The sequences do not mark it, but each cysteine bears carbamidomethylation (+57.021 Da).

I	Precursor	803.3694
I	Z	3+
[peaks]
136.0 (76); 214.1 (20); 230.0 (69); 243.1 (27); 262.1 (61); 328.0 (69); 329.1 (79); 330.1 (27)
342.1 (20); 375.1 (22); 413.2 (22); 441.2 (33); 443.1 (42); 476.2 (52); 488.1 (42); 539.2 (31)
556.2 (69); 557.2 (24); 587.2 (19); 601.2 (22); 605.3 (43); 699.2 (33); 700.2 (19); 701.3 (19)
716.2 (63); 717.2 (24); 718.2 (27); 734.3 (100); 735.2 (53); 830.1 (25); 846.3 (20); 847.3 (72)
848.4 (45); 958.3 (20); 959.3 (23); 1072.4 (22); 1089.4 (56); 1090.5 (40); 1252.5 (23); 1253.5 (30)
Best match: NDVNLCPDDLYNQIEETIDK
Confidence in the match: 0.99
PTMs: only the fixed ones
Chemical formula: C101H158N26O40S
Monoisotopic mass: 2407.0849 Da
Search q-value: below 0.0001
Source protein: Glutathione S-transferase-like (Tery_4511, Q10W78)
Species: Trichodesmium erythraeum
Order not shown by the fragments: N1-D2, P7-L10, N12-Q13, D19-K20
What each peak is: 136.0 = imm. Y | 230.0 = b(2) | 262.1 = y(2) | 329.1 = b(3) | 375.1 = y(3) | 443.1 = b(4) | 476.2 = y(4) | 539.2 = b(5)-NH3 | 556.2 = b(5) | 557.2 = b(5) 13C | 587.2 = y(5)-H2O | 605.3 = y(5) | 699.2 = b(6)-NH3 | 700.2 = b(6)-NH3 13C | 716.2 = b(6) | 734.3 = y(6) | 735.2 = y(6) 13C | 847.3 = y(7) | 848.4 = y(7) 13C | 958.3 = y(8)-NH3 or b(16)-H2O^2 | 1072.4 = y(9)-NH3 | 1089.4 = y(9) | 1090.5 = y(9) 13C | 1252.5 = y(10)

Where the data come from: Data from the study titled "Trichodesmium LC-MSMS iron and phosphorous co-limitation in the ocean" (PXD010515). The sample is from Trichodesmium erythraeum IMS101. Sample conditions: strain: IMS101. Enzymatic digestion was performed using trypsin. Spectra were acquired on Orbitrap Fusion. Expect fragment mass errors of up to 0.5 m/z.